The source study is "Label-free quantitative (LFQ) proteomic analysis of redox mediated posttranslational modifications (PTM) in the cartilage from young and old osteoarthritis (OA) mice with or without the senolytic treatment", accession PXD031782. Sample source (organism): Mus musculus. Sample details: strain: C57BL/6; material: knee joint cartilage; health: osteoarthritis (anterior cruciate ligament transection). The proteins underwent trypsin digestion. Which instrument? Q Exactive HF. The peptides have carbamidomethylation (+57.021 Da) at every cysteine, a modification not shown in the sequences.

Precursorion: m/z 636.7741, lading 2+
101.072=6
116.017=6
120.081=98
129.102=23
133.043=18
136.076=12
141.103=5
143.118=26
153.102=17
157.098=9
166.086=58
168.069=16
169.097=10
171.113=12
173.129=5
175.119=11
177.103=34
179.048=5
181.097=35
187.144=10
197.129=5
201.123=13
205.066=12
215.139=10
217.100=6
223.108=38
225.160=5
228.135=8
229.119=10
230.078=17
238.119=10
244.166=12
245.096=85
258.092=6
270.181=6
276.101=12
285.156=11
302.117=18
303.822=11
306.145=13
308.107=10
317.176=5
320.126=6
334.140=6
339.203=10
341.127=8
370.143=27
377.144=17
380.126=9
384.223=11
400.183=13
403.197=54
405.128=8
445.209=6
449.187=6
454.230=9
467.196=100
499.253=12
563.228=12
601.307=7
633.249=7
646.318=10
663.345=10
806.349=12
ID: VGINDFCPM(ox)GF (confidence 90%) / VGINDFCP(ox)MGF (confidence 10%)
Elemental formula: C56H81N13O17S2 | Precursor error: +1.7 ppm | Explained intensity: 52% | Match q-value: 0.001 | Source protein: Biglycan (Bgn, P28653) | Location: 316-326 | Cleavage: one end was not made by the enzyme | Order taken from the database: V1-G2
Matched peaks (best match):
120.081	imm. F
129.102	a2
133.043	imm. C(cam)
157.098	b2
166.086	y1
223.108	y2
270.181	b3
285.156	int. GIN
302.117	int. PM(ox)G
306.145	y3-CH4SO
370.143	y3
377.144	int. NDF
384.223	b4
400.183	int. GIND
403.197	y4-CH4SO
405.128	int. CPM(ox)
449.187	y4-H2O
467.196	y4
499.253	b5
563.228	y5-CH4SO
646.318	b6
806.349	b7